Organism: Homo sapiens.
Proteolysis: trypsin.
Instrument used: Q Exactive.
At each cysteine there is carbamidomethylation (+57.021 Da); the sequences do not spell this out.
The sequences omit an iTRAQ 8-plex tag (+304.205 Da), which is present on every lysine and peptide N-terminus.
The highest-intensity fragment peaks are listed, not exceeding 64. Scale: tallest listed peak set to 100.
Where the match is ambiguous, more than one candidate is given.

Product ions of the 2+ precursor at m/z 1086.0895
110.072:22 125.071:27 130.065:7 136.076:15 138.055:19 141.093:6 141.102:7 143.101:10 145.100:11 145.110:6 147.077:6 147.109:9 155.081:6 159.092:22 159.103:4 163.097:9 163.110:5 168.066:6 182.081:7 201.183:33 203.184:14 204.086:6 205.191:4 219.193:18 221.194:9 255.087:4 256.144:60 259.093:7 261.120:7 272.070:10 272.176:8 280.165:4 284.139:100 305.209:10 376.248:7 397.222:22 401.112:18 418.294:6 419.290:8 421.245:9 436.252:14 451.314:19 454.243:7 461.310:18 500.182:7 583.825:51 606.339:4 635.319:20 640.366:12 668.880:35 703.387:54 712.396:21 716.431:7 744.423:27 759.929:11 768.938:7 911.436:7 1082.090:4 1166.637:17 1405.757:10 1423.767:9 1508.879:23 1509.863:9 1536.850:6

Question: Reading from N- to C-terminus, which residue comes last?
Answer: Y, tyrosine.

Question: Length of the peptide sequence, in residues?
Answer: It contains 17 residues.

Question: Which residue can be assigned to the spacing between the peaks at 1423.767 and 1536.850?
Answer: Observed 113.083, residue mass 113.084, matched to leucine or isoleucine (L/I).

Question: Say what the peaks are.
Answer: {"imm(Y)": 136.076, "imm(W)": 159.092, "y1": 182.081, "tag ion": 305.209, "int. IPW": 397.222, "int. PWLG": 454.243, "b1": 461.310, "b8 2+": 583.825, "y5": 635.319, "b9 2+": 640.366, "b10 2+": 668.880, "b11-H2O 2+": 703.387, "b11 2+": 712.396, "a4": 716.431, "b4": 744.423, "b12-H2O 2+": 759.929, "b12 2+": 768.938, "b8": 1166.637, "b11-H2O": 1405.757, "b11": 1423.767, "b12": 1536.850}

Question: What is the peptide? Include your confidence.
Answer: RPGEPPLDLGSIPWLGY (99%)

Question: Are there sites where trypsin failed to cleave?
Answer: None present.